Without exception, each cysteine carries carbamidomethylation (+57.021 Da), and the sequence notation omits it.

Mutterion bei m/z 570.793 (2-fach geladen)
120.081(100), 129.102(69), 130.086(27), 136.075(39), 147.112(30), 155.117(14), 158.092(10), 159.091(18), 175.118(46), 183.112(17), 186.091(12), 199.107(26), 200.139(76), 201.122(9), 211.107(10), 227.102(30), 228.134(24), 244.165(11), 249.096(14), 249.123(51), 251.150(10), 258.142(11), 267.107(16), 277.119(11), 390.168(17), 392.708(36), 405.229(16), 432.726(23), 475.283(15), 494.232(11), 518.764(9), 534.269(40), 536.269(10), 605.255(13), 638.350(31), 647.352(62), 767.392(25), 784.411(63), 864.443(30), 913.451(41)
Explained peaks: 158.092 = y1-NH3+; 175.118 = y1+; 200.139 = a2+; 211.107 = b2-NH3+; 228.134 = b2+; 249.096 = int EH-H2O; 251.150 = int HL; 267.107 = int EH; 392.708 = y6++; 405.229 = y3+; 494.232 = b4+; 534.269 = y4+; 647.352 = y5+; 767.392 = y6-NH3+; 784.411 = y6+; 913.451 = y7+
First choice: NLEHLEMVR
Conf.: confident
Modifications: none
Elemental formula: C48H81N15O15S
Bonds covered: 6 of 8
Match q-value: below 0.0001
Protein match: F-box only protein 38 (Fbxo38, Q8BMI0)
Protein positions: 263-271
Residues the ladder does not order: N1-L2, M7-V8

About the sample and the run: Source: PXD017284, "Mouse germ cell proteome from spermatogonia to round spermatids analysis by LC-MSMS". The sample under study is from Mus musculus. Sample conditions: material: male germ cells; fraction: fraction 1. Cleavage enzyme: trypsin. Instrument and fragmentation method: Q Exactive HF, HCD.